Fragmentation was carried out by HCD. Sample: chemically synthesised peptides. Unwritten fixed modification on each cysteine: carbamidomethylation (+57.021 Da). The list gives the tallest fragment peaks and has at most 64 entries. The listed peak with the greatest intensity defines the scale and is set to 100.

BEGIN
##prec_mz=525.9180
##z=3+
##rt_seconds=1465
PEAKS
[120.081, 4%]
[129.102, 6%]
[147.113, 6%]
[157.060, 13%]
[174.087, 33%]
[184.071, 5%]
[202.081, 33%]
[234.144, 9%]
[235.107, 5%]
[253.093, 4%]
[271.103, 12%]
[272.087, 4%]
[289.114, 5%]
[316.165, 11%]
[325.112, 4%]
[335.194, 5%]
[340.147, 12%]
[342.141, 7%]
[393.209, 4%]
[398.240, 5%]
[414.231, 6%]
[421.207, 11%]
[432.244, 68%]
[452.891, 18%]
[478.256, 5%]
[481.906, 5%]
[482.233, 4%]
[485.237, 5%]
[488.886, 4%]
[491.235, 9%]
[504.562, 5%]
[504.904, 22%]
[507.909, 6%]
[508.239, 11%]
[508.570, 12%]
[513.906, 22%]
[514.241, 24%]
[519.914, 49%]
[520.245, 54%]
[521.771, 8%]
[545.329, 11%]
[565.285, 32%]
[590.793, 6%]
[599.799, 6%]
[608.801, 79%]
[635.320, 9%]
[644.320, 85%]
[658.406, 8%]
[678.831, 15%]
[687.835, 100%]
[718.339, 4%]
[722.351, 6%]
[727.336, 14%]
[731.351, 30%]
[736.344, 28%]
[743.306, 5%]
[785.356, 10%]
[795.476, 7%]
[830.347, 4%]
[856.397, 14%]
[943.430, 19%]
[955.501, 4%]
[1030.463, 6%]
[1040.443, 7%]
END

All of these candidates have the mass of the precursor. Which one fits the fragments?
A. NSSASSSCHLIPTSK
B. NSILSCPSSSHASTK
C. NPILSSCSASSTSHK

Option A, NSSASSSCHLIPTSK.

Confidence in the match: near certain, 99%
Labelled peaks: y13^2+ (687.835), y12^2+ (644.320), y11^2+ (608.801), y4 (432.244), p-17^3+ (520.245), p-18^3+ (519.914), b2 (202.081), a2 (174.087), y10^2+ (565.285), y14^2+ (731.351), y13-18^2+ (678.831), b3-18 (271.103), y5 (545.329), y12-18^2+ (635.320), y2 (234.144), y9^2+ (521.771), y6 (658.406), y7 (795.476), b4-18 (342.141), y1 (147.113), y14-18^2+ (722.351), y11-18^2+ (599.799), y4-18 (414.231), y1-18 (129.102), y7^2+ (398.240), b2-18 (184.071), y8^2+ (478.256), b3 (289.114), y3 (335.194), b3-17 (272.087), y8 (955.501)